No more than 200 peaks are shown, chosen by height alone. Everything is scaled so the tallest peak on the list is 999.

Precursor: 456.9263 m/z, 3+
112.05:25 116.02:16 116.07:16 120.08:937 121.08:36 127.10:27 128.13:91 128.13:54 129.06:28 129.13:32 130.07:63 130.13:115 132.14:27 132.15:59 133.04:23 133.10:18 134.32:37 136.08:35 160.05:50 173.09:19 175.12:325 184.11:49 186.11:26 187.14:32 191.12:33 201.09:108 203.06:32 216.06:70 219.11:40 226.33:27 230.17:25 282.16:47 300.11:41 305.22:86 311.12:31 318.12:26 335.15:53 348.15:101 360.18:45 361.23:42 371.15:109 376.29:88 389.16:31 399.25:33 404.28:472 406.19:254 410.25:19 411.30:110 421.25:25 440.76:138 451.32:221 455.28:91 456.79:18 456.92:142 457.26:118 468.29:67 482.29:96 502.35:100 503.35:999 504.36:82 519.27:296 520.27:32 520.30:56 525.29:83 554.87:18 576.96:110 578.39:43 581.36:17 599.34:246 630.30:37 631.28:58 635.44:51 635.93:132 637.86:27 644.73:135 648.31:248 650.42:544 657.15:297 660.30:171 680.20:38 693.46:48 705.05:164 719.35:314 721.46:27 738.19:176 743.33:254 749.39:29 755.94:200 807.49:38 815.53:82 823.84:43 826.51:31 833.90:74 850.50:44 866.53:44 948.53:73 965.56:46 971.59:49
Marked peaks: y1 +R 175.12 | y2 +C(cam) 335.15 | y3 +A 406.19 | y4 +L 519.27 | y5 +E 648.31 | y6 +A 719.35 | y6^2 360.18 | b1 +(tmtpro)-V 404.28 | b2 +V 503.35 | b3 +F 650.42 | b4 +A 721.46 | b5 +E 850.50 | y2-NH3 318.12 | y3-NH3 389.16 | y5-H2O 630.30 | y5-NH3 631.28 | a1 376.29 | a4 693.46 | parent^3 456.92 | internal AE-CO 173.09 | internal FA-CO 191.12 | internal AE 201.09 | internal FA 219.11 | internal FAE 348.15 | F immonium 120.08 | C(cam) immonium 133.04 | tag ion 305.22 | reporter 128.13 | reporter 128.13 | reporter 129.13 | reporter 130.13 | reporter 132.14 | reporter 132.15 | F immonium M+1 121.08 | parent^3 M+1 457.26 | y4 M+1 520.27
Peptide: (tmtpro)-VVFAELAC(cam)R
How sure: very high, 99%
Chemical formula: C55[13C]7H102N14[15N]2O16S | Calculated monoisotopic mass: 1367.7556 Da | Mass error: +1.1 ppm | Intensity explained: 57% | Cleavages seen: 8 of 8 | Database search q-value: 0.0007 | Organism: Homo sapiens | Measured neutral mass: 1367.757 Da | Stretches of unproven order: none

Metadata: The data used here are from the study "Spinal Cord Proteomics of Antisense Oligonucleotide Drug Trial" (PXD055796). Sample from Homo sapiens. The sample: run type: fraction series; material: spinal cord tissue; extract: high-pH reversed-phase peptide fraction; fraction: 06. Digest: trypsin. The mass spectrometer used was Orbitrap Astral, with HCD as the fragmentation method.